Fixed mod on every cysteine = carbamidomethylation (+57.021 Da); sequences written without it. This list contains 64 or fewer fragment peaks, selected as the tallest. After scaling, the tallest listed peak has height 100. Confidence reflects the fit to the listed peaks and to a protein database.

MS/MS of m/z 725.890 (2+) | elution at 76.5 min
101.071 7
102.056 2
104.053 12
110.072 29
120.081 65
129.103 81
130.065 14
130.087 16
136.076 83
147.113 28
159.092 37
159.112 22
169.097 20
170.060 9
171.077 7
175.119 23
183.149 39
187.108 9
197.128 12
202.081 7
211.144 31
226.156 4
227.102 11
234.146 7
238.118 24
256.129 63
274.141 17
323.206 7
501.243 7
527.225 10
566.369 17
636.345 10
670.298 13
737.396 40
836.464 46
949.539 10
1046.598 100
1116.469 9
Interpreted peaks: 104.053 imm. M, 120.081 imm. F, 159.112 a2, 169.097 b2-H2O, 175.119 y1, 183.149 int. PI-CO, 187.108 b2, 211.144 int. PI, 256.129 b3-H2O, 274.141 b3, 636.345 y6, 737.396 y7, 836.464 y8, 949.539 y9, 1046.598 y10
Sequences that fit:
1. VSSMPIVTFSIGGR (0.99)
Elemental formula: C64H107N17O19S; Matched intensity: 54%; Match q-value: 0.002; Order not shown by the fragments: V1-S2, F9-G13

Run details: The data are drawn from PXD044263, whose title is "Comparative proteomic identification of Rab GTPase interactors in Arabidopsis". The sample originates from Arabidopsis thaliana. Sample conditions: strain: Col-0; material: roots; treatment: naphthyl acetic acid; dose: 5 µM; time: 3 days after treatment (17 days growth); medium: 0.3x Murashige and Skoog, 1% sucrose, liquid; extract: anti-GFP co-immunoprecipitation of crosslinked microsomes. Proteins were digested with trypsin. Mass spectrometer used: Q Exactive.